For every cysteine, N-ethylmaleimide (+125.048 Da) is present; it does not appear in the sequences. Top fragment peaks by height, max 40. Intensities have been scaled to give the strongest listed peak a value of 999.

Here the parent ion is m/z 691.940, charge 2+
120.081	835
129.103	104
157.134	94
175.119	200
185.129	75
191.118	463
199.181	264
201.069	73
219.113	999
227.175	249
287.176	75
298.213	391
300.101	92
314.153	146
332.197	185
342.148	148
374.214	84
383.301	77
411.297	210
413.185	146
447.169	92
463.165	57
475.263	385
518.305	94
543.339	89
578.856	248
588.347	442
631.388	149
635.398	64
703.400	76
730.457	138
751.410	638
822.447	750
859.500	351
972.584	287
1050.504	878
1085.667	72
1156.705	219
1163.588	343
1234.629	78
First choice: LIALIEVLSQKR
Estimated probability: 99%
Molecular formula: C63H115N17O17 | Theoretical neutral mass: 1381.8657 Da | Bonds covered: 9 of 11 | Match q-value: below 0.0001 | Source protein: Filamin-A (cher, Q9VEN1) | Location: 49-60
Peak identities: 175.119 [y1]; 518.305 [y4]; 631.388 [y5]; 730.457 [y6]; 859.500 [y7]; 972.584 [y8]; 1085.667 [y9]; 543.339 [y9^2]; 1156.705 [y10]; 578.856 [y10^2]; 635.398 [y11^2]; 227.175 [b2]; 298.213 [b3]; 411.297 [b4]; 199.181 [a2]; 383.301 [a4]
Apparently also in the isolation window: FALCAYITQAR/2 at m/z 691.35, with 219.113 [b2]; 332.197 [b3]; 374.214 [y3]; 475.263 [y4]; 588.347 [y5]; 751.410 [y6]; 822.447 [y7]; 1050.504 [y8]; 1163.588 [y9]; 1234.629 [y10]

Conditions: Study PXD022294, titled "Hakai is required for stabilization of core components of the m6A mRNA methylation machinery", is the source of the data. The sample was sourced from Drosophila melanogaster. Conditions of this sample: strain: S2R+; material: cells; genotype: control knockdown (lacZ dsRNA). Protease used: trypsin. MS instrument: Q Exactive Plus | fragmentation: HCD.